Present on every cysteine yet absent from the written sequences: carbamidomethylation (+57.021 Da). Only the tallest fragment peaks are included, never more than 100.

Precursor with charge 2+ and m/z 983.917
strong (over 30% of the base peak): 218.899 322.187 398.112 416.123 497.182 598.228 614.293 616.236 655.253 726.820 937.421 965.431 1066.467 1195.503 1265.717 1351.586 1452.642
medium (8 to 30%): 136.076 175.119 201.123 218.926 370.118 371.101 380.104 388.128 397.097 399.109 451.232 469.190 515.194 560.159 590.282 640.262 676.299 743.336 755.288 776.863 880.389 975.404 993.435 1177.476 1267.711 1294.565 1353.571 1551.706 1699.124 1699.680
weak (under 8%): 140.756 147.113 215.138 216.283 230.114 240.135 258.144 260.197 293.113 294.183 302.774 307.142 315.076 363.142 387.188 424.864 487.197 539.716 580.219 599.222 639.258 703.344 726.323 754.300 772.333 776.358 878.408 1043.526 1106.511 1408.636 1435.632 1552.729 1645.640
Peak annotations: 175.119 y1; 322.187 y2; 451.232 y3; 614.293 y4; 743.336 y5; 880.389 y6; 937.421 y7; 1066.467 y8; 1195.503 y9; 1294.565 y10; 1351.586 y11; 676.299 y11^2; 1452.642 y12; 726.820 y12^2; 1551.706 y13; 776.358 y13^2; 315.076 b3; 416.123 b4; 515.194 b5; 616.236 b6; 772.333 b8; 1645.640 b15; 1177.476 y9-H2O; 1435.632 y12-NH3; 398.112 b4-H2O; 497.182 b5-H2O; 598.228 b6-H2O; 599.222 b6-NH3; 655.253 b7-H2O; 388.128 a4; 487.197 a5; 975.404 prec-NH3^2; 201.123 int. TV; 240.135 int. GTV-H2O; 258.144 int. GTV; 293.113 int. EY; 387.188 int. TGVE; 136.076 imm Y
Suggested sequence: CN(-17.03)GTVTGVEEGHEYEFR [likely]

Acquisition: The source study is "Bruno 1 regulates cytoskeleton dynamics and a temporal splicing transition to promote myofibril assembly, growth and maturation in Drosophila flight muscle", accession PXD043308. Biological source: Drosophila melanogaster. Experimental condition: material: flight muscle. Enzymatic digestion was performed using trypsin. Acquired on Q Exactive HF with HCD.